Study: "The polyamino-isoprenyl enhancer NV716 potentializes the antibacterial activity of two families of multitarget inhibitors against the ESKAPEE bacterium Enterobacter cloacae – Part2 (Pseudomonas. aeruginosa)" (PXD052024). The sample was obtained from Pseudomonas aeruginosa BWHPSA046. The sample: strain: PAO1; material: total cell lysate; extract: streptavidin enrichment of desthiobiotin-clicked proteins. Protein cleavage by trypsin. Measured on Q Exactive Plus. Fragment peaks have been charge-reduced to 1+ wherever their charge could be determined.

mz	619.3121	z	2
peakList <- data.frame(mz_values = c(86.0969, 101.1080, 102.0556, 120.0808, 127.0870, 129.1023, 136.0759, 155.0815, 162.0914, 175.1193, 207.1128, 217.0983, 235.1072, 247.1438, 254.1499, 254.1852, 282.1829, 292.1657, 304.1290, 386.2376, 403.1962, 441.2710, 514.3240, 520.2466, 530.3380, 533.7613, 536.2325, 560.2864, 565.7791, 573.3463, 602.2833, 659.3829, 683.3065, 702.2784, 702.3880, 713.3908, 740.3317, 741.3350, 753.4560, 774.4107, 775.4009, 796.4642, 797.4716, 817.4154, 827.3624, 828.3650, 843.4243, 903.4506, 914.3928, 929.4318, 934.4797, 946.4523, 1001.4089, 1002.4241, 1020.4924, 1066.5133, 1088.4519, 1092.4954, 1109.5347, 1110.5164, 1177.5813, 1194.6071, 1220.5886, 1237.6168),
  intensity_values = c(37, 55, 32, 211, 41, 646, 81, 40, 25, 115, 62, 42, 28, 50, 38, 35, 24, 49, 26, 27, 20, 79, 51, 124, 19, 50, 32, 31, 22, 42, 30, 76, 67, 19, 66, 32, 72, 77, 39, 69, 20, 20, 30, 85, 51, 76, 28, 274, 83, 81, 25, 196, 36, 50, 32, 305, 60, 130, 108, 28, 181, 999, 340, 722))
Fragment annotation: 175.12: y1 +R; 573.35: y4 +INK(+43.01); 702.39: y5 +E; 817.42: y6 +D; 946.45: y7 +E; 1109.53: y8 +Y; 292.17: b2 +KY; 536.23: b4 +ED; 929.43: y7-NH3; 1092.50: y8-NH3; 403.20: b3-H2O; 101.11: a1; 1237.62: p; 86.10: imm(L/I); 102.06: imm(E); 136.08: imm(Y)
Peptide: KYEDEINK(+43.01)R (fairly high)
PTMs: carbamylation on K8
Error: -0.2 ppm
Share of listed intensity explained: 28%
Bonds covered: 6 of 8
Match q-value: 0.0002
Neutral mass: 1236.610 Da
Stretches of unproven order: I6-K8